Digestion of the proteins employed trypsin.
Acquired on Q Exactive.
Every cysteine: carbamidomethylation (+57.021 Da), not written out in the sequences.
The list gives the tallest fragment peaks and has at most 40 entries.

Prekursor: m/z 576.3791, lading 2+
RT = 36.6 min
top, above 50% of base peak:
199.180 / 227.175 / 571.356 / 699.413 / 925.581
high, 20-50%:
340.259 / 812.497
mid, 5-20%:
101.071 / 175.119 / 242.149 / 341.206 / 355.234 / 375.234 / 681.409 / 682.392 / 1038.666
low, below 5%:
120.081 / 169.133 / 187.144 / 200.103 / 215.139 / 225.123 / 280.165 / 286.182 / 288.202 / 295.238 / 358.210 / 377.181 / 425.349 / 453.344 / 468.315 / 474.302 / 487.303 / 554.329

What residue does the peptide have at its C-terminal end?
That is arginine (R).

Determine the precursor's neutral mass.
Neutral mass = 2 × (m/z − 1.00728) = 1150.744 Da.

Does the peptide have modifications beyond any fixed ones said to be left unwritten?
Modifications to report: none.

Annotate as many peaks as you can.
101.071 = Imm-Q | 175.119 = y1 | 199.180 = a2 | 227.175 = b2 | 242.149 = int(IQ) | 286.182 = y5^2+ | 288.202 = y2 | 340.259 = b3 | 341.206 = y6-H2O^2+ | 355.234 = int(LIQ) | 358.210 = y3-NH3 | 375.234 = y3 | 425.349 = a4 | 453.344 = b4 | 468.315 = int(LLIQ) | 474.302 = y4 | 554.329 = y5-NH3 | 571.356 = y5 | 681.409 = y6-H2O | 682.392 = y6-NH3 | 699.413 = y6 | 812.497 = y7 | 925.581 = y8 | 1038.666 = y9

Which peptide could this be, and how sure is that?
ILLIQPVSLR (99%)

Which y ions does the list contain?
y1, y2, y3, y4, y5, y6, y7, y8 and y9.

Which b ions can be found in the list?
b2, b3 and b4.

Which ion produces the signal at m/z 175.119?
At m/z 175.119: y1, corresponding to the last residue (R), charge 1+.

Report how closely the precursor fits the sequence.
Against the calculated m/z of 576.3792, the error is -0.1 ppm.